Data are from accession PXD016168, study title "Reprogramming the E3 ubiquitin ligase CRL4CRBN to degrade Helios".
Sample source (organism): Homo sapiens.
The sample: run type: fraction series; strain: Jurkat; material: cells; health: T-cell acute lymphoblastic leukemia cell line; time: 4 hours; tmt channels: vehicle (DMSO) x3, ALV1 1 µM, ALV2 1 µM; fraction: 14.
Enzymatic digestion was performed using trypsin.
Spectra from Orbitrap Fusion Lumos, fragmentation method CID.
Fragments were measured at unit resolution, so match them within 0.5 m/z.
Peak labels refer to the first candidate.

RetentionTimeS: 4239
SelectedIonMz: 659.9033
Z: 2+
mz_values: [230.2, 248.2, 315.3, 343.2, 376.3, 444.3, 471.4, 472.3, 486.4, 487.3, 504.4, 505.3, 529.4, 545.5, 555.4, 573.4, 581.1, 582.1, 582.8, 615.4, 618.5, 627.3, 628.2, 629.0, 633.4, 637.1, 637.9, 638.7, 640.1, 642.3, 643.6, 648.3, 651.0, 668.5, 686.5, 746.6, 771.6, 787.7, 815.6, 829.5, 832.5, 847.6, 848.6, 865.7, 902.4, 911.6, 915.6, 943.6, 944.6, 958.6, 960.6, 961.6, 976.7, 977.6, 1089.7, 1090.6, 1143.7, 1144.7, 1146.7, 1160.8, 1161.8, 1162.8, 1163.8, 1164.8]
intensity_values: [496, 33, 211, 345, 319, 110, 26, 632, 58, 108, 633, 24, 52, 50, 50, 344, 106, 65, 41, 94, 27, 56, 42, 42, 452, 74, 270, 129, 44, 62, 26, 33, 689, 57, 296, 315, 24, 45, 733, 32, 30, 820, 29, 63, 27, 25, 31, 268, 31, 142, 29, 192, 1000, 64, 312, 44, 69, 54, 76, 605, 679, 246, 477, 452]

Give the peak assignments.
976.7 y6, 847.6 y5, 815.6 b5, 651.0 precursor-H2O++, 504.4 y2, 472.3 b2, 633.4 y3, 343.2 b1, 573.4 b3, 376.3 y1, 746.6 y4, 686.5 b4, 943.6 b6, 315.3 a1, 958.6 y6-H2O, 444.3 a2, 487.3 y2-NH3, 615.4 y3-H2O, 977.6 y6 13C, 486.4 y2-H2O, 668.5 b4-H2O, 545.5 a3, 555.4 b3-H2O, 829.5 y5-H2O, 915.6 a6, 944.6 b6 13C, 848.6 y5 13C, 505.3 y2 13C

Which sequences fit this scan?
  [TMT6plex]-IETLEQK[TMT6plex], 99%

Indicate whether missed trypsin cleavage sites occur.
No missed sites.

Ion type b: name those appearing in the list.
b1, b2, b3, b4, b5 and b6.